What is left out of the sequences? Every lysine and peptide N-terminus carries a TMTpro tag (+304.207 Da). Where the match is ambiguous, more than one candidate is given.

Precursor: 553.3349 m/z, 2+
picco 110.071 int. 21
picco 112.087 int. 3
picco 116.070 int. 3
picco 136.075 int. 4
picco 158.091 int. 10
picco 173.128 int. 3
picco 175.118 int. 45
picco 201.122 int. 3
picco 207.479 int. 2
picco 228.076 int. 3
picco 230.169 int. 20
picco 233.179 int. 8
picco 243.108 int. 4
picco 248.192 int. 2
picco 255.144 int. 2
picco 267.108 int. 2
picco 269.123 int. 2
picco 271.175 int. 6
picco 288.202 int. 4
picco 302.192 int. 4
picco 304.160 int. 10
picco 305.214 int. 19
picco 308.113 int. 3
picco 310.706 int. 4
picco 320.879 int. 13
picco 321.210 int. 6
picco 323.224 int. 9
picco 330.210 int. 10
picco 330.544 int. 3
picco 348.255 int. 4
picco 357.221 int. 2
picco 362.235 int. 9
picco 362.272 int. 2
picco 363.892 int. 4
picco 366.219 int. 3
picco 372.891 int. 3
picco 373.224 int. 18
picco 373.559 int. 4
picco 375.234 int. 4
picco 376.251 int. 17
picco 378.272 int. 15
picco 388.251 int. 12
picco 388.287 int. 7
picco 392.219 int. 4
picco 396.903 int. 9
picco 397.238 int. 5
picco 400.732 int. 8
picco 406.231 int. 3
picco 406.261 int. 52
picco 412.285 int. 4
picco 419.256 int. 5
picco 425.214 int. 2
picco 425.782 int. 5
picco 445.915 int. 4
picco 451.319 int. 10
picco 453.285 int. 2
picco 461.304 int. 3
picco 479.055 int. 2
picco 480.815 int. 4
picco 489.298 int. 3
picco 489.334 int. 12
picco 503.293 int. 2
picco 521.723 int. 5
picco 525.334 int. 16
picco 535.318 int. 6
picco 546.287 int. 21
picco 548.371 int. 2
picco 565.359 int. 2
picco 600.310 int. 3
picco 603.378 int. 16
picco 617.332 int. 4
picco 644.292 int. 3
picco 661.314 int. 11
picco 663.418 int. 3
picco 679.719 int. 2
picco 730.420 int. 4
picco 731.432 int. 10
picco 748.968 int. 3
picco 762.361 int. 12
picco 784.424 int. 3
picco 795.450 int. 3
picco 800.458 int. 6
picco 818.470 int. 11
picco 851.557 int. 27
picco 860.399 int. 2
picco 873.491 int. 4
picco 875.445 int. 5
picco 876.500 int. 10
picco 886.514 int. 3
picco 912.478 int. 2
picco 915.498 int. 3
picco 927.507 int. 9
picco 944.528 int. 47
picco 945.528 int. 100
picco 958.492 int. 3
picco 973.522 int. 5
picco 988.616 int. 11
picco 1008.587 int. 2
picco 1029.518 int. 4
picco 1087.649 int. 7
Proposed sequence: ALNQSLR
Certainty: very high, 99%
Modified residues: only the fixed ones
Chemical formula: C41[13C]7H85N13[15N]2O14
Precursor error: -2.1 ppm
Cleavages seen: 6 of 6
Order not shown by the fragments: none
What each peak is: immonium R-NH3 at 112.087, y1-NH3 at 158.091, y1 at 175.118, y2-NH3 at 271.175, y2 at 288.202, tag ion at 305.214, a1 at 348.255, y3-H2O at 357.221, y3 at 375.234, b1 at 376.251, b2 at 489.334, y4 at 503.293, y5-NH3 at 600.310, b3 at 603.378, y5 at 617.332, y6 at 730.420, b4 at 731.432, b5-H2O at 800.458, b5 at 818.470

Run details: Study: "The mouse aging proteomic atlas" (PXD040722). The specimen is from Mus musculus. Sample details: strain: C57BL/6J; genotype: wild type; mixed in run: ages 6, 15, 24 and 30 months. Proteins were cut into peptides with trypsin. The measurements were made on Orbitrap Fusion Lumos.